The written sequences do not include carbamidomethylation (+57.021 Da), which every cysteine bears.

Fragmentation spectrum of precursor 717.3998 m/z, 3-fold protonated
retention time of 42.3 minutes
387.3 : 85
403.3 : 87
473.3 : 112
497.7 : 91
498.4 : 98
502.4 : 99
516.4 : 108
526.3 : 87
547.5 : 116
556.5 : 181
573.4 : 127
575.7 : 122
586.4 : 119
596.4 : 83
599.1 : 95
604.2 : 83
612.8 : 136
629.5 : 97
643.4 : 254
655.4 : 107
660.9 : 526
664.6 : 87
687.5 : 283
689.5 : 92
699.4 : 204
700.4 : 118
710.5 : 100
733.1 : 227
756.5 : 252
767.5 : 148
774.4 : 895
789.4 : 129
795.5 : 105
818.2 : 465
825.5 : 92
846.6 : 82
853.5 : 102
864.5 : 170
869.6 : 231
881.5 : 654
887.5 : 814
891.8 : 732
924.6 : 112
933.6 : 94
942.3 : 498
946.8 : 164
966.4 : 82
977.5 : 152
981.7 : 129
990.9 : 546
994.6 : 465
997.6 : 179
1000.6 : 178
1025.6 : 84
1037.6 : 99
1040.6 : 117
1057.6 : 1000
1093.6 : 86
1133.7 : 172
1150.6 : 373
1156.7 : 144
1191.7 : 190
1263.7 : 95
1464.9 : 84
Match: GIPTFGICLGHQLLGLAVGAR (99%)
Modifications: only the fixed ones | Chemical formula: C97H160N28O25S | Precursor error: -2.5 ppm | Intensity explained: 38% | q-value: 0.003 | Measured neutral mass: 2149.178 Da
Identified fragments:
387.3 : 85 = n/a
403.3 : 87 = n/a
473.3 : 112 = y5
497.7 : 91 = n/a
498.4 : 98 = n/a
502.4 : 99 = n/a
516.4 : 108 = b5
526.3 : 87 = n/a
547.5 : 116 = n/a
556.5 : 181 = n/a
573.4 : 127 = b6
575.7 : 122 = n/a
586.4 : 119 = y6
596.4 : 83 = y12²⁺
599.1 : 95 = n/a
604.2 : 83 = n/a
612.8 : 136 = n/a
629.5 : 97 = n/a
643.4 : 254 = y7
655.4 : 107 = n/a
660.9 : 526 = y19³⁺
664.6 : 87 = n/a
687.5 : 283 = n/a
689.5 : 92 = n/a
699.4 : 204 = n/a
700.4 : 118 = n/a
710.5 : 100 = n/a
733.1 : 227 = y14²⁺
756.5 : 252 = y8
767.5 : 148 = n/a
774.4 : 895 = n/a
789.4 : 129 = y15²⁺
795.5 : 105 = n/a
818.2 : 465 = y16²⁺
825.5 : 92 = n/a
846.6 : 82 = n/a
853.5 : 102 = n/a
864.5 : 170 = n/a
869.6 : 231 = y9
881.5 : 654 = n/a
887.5 : 814 = n/a
891.8 : 732 = y17²⁺
924.6 : 112 = b18²⁺
933.6 : 94 = n/a
942.3 : 498 = y18²⁺
946.8 : 164 = n/a
966.4 : 82 = n/a
977.5 : 152 = n/a
981.7 : 129 = y19-H2O²⁺
990.9 : 546 = y19²⁺
994.6 : 465 = n/a
997.6 : 179 = y10
1000.6 : 178 = n/a
1025.6 : 84 = n/a
1037.6 : 99 = n/a
1040.6 : 117 = n/a
1057.6 : 1000 = n/a
1093.6 : 86 = n/a
1133.7 : 172 = n/a
1150.6 : 373 = n/a
1156.7 : 144 = n/a
1191.7 : 190 = y12
1263.7 : 95 = b12-H2O
1464.9 : 84 = y14

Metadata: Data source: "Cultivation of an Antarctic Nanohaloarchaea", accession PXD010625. Sample conditions: run type: fraction series; organism: Candidatus Nanohaloarchaeum antarcticus with Halorubrum lacusprofundi (enrichment co-culture); material: cells (whole cell protein extract); extract: SDS-PAGE gel slice, in-gel trypsin digest; fraction: gel slice below 52 kDa. Enzyme: trypsin. The peptides were measured on Orbitrap Fusion Lumos. Fragment masses are of low resolution, good to about 0.5 m/z.